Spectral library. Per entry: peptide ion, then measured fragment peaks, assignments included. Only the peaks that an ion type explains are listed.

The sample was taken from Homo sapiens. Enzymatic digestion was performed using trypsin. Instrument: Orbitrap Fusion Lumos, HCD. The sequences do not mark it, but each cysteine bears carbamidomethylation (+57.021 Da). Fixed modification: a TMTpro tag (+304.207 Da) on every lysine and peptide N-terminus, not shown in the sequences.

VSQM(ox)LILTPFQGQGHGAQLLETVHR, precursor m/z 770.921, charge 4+
'937.983','999' = y17^2+
'766.408','703' = b4
'619.373','558' = b3
'879.492','557' = b5
'1123.618','420' = y10
'988.507','404' = y18^2+
'1045.048','363' = y19^2+
'1317.698','205' = y12
'404.283','196' = b1
'1260.680','155' = y11
'754.419','151' = y6
'641.336','149' = y5
'1502.779','145' = y14
'751.893','138' = y14^2+
'807.411','137' = y15-17^2+
'312.178','134' = y2
'992.575','128' = b6
'175.119','126' = y1
'929.471','125' = y17-17^2+
'1101.590','125' = y20^2+
'889.459','111' = y16^2+
'512.293','109' = y4
'928.977','94' = y17-18^2+
'867.504','94' = y7
'1036.039','94' = y19-18^2+
'815.922','91' = y15^2+
'491.314','90' = b2
'702.410','89' = b4-64
'217.133','87' = internal PF-28
'815.492','85' = b5-64
'880.947','83' = y16-17^2+
'995.560','69' = y8
'625.658','67' = y17^3+
'979.498','66' = y18-18^2+
'245.128','64' = internal PF
'215.139','64' = internal LT
'928.576','63' = b6-64
'110.071','59' = imm. H
'373.187','59' = internal PFQ
'851.496','55' = a5
'1105.654','54' = b7
'623.322','47' = y5-18
'601.363','43' = b3-18
'411.246','40' = y3
'1149.132','39' = y21-18^2+
'723.383','37' = y13^2+
Probability correct: 99%

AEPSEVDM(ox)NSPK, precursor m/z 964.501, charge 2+
'932.501','999' = p-64^2+
'548.373','494' = y2
'505.294','405' = b2
'1032.517','228' = b7
'1359.707','199' = y10-64
'376.251','185' = b1
'818.421','128' = b5
'832.485','128' = y5-64
'635.405','127' = y3
'1423.706','120' = y10
'917.490','103' = b6
'1316.629','98' = b10-64
'896.483','89' = y5
'749.447','76' = y4
'1229.598','74' = b9-64
'947.511','72' = y6-64
'451.320','63' = y1
'477.299','63' = a2
'1380.626','60' = b10
'1011.510','60' = y6
'305.214','59' = intact tag
'955.495','57' = p-18^2+
'1293.595','45' = b9
'348.256','44' = a1
'889.493','42' = a6
'1110.578','38' = y7
'1046.579','36' = y7-64
'1488.748','34' = y11-64
'1004.522','32' = a7
'1115.554','31' = b8-64
'689.379','30' = b4
'1179.552','27' = b8
'1552.750','26' = y11
'1362.615','24' = b10-18
'712.357','19' = y10^2+
'1352.633','18' = a10
'790.428','18' = a5
'617.394','16' = y3-18
'1262.657','16' = y9-64
'602.346','15' = b3
'528.229','15' = internal PSEVD
'1405.692','14' = y10-18
'680.358','14' = y10-64^2+
'732.422','13' = y4-17
'1239.619','12' = y8
'661.384','12' = a4
'1534.737','11' = y11-18
'800.413','11' = b5-18
'1265.596','11' = a9
Probability correct: 99%

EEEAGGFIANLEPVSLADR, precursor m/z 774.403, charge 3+
'757.420','999' = y7
'877.422','979' = b6
'1024.490','881' = b7
'120.081','635' = imm. F
'886.462','428' = y8
'1184.625','282' = y11
'1113.588','263' = y10
'175.119','253' = y1
'996.495','191' = a7
'692.342','175' = b3
'763.379','155' = b4
'999.546','153' = y9
'561.299','145' = y5
'820.401','128' = b5
'1137.573','121' = b8
'299.171','91' = internal IAN
'1167.600','91' = y11-17
'868.451','77' = y8-18
'563.301','70' = b2
'186.087','65' = internal AN
'1208.610','65' = b9
'434.257','62' = b1
'169.133','58' = internal PV-28
'1096.562','57' = y10-17
'1297.709','54' = y12
'361.183','50' = y3
'379.214','47' = y7^2+
'200.139','44' = internal NL-28
'1322.653','44' = b10
'674.332','40' = b3-18
'859.412','39' = b6-18
'284.161','38' = internal PVS
'660.367','38' = y6
'745.369','38' = b4-18
'474.267','36' = y4
'739.410','33' = y7-18
'228.134','32' = internal NL
'1006.477','32' = b7-18
'740.395','31' = y7-17
'357.177','30' = internal NLE
'197.128','29' = internal PV
'290.146','29' = y2
'243.134','28' = internal LE
'849.428','27' = a6
'344.156','25' = y3-17
'273.119','25' = y2-17
'266.150','23' = internal PVS-18
'305.215','22' = intact tag
'1281.685','22' = y12-17 13C
'664.349','20' = a3
'1109.578','20' = a8
'158.092','20' = y1-17
'583.308','18' = internal PVSLAD
'157.134','18' = internal IA-28
'1280.683','17' = y12-17
'802.391','15' = b5-18
'1564.773','15' = b12
'185.128','15' = internal IA
'468.282','14' = internal PVSLA
'406.262','14' = a1
'544.272','14' = y5-17
Probability correct: 99%